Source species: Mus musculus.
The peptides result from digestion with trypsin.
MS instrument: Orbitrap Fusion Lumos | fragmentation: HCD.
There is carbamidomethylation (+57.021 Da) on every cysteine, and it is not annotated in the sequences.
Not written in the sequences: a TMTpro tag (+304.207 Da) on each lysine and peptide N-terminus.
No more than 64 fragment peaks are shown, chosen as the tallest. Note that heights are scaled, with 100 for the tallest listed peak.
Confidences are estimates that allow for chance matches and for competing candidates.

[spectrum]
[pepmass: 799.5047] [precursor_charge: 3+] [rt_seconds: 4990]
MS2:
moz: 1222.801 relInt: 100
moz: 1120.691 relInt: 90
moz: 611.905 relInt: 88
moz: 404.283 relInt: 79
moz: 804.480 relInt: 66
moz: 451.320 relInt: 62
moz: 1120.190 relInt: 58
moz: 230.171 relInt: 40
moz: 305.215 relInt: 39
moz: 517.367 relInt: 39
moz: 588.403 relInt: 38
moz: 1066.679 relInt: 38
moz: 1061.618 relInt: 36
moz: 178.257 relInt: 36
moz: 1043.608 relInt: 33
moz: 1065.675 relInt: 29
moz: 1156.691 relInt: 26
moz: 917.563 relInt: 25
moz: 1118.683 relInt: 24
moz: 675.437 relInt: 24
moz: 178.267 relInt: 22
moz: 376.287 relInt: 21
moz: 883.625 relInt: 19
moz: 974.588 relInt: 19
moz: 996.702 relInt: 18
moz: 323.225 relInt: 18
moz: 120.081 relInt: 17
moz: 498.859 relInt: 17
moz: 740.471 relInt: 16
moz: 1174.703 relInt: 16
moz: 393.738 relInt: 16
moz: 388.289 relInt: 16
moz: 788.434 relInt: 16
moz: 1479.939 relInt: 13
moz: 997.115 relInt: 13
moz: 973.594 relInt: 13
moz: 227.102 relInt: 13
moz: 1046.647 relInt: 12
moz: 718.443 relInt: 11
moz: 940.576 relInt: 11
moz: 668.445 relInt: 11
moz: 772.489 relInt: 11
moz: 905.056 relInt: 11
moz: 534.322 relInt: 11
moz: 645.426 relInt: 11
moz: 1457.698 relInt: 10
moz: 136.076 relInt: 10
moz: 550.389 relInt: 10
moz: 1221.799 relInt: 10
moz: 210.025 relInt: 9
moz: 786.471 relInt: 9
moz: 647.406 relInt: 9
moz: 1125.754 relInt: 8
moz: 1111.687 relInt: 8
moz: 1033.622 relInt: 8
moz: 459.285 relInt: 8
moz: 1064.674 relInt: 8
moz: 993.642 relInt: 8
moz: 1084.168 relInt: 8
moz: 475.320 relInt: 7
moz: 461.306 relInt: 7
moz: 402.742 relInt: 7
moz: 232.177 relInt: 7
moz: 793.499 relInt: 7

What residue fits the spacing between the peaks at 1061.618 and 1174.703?
With a residue mass of 113.084, leucine or isoleucine (L/I) matches the gap of 113.085.

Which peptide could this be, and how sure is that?
1) VIASELGSLPELKK 99%

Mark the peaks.
227.102 int PE
305.215 tag ion
376.287 a1
404.283 b1
451.320 y1
498.859 y3^2+
517.367 b2
588.403 b3
611.905 y5^2+
668.445 y6^2+
675.437 b4
740.471 y8^2+
772.489 int PELK
786.471 b5-H2O
793.499 precursor-H2O^3+
804.480 b5
883.625 y2
905.056 y11^2+
917.563 b6
940.576 y12^2+
973.594 b13^2+
974.588 b7
996.702 y3
997.115 y13^2+
1033.622 a8
1043.608 b8-H2O
1061.618 b8
1125.754 y4
1156.691 b9-H2O
1174.703 b9
1222.801 y5
1479.939 y8

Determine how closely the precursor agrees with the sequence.
Compared with the calculated m/z (799.5030), the error amounts to +2.1 ppm.

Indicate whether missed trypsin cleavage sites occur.
1, on the C-terminal side of K13.

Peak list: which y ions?
y1, y2, y3, y4, y5, y6, y8, y11, y12 and y13.

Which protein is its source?
Leucine--tRNA ligase, cytoplasmic (Lars1, Q8BMJ2), residues 973 to 986.